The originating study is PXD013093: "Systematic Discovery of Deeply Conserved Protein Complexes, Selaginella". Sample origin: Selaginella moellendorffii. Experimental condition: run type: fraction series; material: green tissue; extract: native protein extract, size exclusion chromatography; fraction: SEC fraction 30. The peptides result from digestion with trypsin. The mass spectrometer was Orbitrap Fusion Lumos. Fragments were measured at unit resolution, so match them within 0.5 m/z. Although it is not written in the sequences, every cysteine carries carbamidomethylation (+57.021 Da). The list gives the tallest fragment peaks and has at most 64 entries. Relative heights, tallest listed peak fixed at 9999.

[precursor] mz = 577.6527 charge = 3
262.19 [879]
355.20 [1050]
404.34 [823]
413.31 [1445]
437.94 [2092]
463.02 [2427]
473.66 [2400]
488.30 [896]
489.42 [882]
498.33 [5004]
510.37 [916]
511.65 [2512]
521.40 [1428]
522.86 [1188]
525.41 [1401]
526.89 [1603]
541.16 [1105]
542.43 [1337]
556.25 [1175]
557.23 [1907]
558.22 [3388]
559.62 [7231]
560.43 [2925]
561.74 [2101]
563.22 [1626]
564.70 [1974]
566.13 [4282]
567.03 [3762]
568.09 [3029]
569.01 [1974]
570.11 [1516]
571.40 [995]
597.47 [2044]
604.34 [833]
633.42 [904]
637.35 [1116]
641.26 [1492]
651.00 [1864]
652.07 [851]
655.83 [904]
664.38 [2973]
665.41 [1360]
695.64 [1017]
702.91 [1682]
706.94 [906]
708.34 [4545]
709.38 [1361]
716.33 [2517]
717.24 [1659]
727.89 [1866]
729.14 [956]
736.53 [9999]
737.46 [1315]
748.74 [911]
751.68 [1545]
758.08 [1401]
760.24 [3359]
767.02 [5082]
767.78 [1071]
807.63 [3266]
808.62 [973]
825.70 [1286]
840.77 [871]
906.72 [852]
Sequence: VIEAGANAVVAGSAVFGAK
Confidence: firm
PTMs: none
Elemental formula: C77H127N21O24
Intensity explained: 30%
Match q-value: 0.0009
Source protein: ribulose-phosphate 3-epimerase (SELMODRAFT_154018, D8S0X1)
Protein's organism: Selaginella moellendorffii
Neutral mass: 1729.936 Da
Residues whose order the peaks leave open: V1-I2, A4-A6, N7-V10, S13-A14, V15-K19
Annotation: b4 or b9^2+ 413.31; b10^2+ 463.02; b11^2+ 498.33; y5 521.40; b12^2+ 526.89; b6 541.16; b7-H2O 637.35; y16^2+ 695.64; b8-H2O 708.34; b8-H2O isotope 709.38; y8 736.53; y8 isotope 737.46; y17^2+ 760.24; y9 or y18-H2O^2+ 807.63